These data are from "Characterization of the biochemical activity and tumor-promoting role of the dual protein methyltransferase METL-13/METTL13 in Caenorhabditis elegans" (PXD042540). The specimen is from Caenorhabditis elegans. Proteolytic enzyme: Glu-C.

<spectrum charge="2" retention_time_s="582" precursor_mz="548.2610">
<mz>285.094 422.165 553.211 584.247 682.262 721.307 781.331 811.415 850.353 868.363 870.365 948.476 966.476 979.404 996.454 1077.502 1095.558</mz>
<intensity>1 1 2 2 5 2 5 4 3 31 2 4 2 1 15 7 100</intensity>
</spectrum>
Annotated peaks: 682.262 = y5, 781.331 = y6 +V, 868.363 = y7 +S, 996.454 = y8 +K, 811.415 = b7, 948.476 = b8 +H, 850.353 = y7-H2O
Assignment: VKSVEMHHE
Chance of being right: 99%
Mods: none; Chemical formula: C46H74N14O15S; Calculated mass: 1094.5179 Da; Precursor error: -9.5 ppm; Matched intensity: 36%; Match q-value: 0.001